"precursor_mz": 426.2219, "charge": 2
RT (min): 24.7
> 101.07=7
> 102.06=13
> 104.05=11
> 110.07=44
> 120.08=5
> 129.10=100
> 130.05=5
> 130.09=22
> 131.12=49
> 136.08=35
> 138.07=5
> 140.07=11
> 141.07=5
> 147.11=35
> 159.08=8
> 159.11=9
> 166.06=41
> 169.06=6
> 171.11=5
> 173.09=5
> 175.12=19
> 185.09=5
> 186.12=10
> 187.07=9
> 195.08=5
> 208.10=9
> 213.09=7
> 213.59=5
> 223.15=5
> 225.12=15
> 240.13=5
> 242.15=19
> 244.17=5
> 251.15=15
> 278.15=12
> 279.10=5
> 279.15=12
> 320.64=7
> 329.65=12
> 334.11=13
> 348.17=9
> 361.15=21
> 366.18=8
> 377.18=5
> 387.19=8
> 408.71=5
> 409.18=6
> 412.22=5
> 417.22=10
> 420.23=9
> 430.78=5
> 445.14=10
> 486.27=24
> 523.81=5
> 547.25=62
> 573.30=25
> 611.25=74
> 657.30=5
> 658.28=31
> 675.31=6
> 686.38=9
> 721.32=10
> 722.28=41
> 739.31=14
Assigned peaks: y(1) +K = 147.11, y(5) = 486.27, y(6) +S = 573.30, y(7) +L = 686.38, b(1) +[Formyl]-H = 166.06, b(2) +L = 279.15, b(3) +S = 366.18, y(1)-18 = 129.10, y(1)-17 = 130.09, b(3)-18 = 348.17, a(1) = 138.07, a(2) = 251.15, precursor-18^2 = 417.22, Imm-Q = 101.07, Imm-H = 110.07
Sequence: [Formyl]-HLSPGGQK
Estimated probability: 0.85
Modified residues: formylation on the N-terminus; Calculated monoisotopic mass: 850.4297 Da; Explained intensity: 36%; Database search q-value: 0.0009; From protein: Membrane-bound acylglycerophosphatidylinositol O-acyltransferase MBOAT7 (Mboat7, Q8CHK3); Organism: Mus musculus; Measured neutral mass: 850.429 Da; Residues the ladder does not order: P4-Q7

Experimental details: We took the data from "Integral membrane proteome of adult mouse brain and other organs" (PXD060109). organism=Mus musculus. The sample: genotype: wild type; material: intestine; extract: integral membrane fraction (carbonate-extracted); time: adult. The protein sample was treated with trypsin for digestion.